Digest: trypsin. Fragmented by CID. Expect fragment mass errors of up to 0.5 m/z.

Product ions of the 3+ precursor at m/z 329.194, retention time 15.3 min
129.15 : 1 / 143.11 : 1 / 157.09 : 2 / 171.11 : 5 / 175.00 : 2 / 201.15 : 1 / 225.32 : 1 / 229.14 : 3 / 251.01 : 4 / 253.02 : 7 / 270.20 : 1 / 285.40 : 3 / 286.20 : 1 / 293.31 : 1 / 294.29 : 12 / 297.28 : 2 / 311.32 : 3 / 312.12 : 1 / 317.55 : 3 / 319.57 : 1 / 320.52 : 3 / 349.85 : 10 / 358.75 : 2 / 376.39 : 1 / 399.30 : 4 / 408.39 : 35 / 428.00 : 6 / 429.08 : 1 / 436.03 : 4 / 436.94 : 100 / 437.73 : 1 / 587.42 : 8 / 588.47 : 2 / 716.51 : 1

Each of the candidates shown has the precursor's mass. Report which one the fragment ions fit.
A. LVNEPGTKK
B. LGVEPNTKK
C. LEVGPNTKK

B, i.e. LGVEPNTKK. The counts of b and y ions that match are 2 for A, 10 for B and 5 for C.

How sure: high
Marked peaks:
y5: 587.42
y5^2: 294.29
y6^2: 358.75
y7^2: 408.39
y8^2: 436.94
b2: 171.11
b4: 399.30
y6-H2O^2: 349.85
y8-H2O^2: 428.00
y5 13C: 588.47